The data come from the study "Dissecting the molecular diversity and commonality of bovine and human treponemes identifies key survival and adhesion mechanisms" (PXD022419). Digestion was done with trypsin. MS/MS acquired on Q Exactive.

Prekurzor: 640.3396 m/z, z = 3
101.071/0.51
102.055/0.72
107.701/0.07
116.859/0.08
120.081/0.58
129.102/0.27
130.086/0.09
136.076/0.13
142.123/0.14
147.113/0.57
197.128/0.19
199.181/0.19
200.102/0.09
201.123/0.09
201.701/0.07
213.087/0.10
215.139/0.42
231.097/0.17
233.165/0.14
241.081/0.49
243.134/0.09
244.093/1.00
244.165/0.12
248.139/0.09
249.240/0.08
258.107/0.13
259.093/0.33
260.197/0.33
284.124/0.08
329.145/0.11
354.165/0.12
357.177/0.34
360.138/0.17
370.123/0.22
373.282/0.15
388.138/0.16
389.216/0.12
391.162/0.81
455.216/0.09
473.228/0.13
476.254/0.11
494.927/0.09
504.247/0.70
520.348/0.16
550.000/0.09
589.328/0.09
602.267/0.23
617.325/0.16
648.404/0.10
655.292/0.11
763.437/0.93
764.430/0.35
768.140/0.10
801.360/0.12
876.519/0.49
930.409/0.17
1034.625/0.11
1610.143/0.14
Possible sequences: {"LTEEEAQELIDQFIIK": "99%"}
Modifications: none; Molecular formula: C86H139N19O30; Calculated monoisotopic mass: 1917.9935 Da; Error: +1.8 ppm; Intensity explained: 64%; Cleavages seen: 12 of 15; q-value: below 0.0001; Protein: Formate acetyltransferase (pflB, A0AAE6IX37); Neutral mass: 1917.997 Da
Fragment matches: 147.113 y1; 260.197 y2; 373.282 y3; 520.348 y4; 648.404 y5; 763.437 y6; 876.519 y7; 215.139 b2; 473.228 b4; 602.267 b5; 801.360 b7; 930.409 b8; 129.102 y1-H2O; 130.086 y1-NH3; 197.128 b2-H2O; 455.216 b4-H2O; 655.292 b6-H2O; 329.145 EAQ internal; 357.177 IDQ internal; 360.138 TEE internal; 370.123 EEE-H2O internal; 388.138 EEE internal; 389.216 QFI internal; 391.162 DQF internal; 504.247 IDQF internal; 101.071 immonium Q; 102.055 immonium E; 120.081 immonium F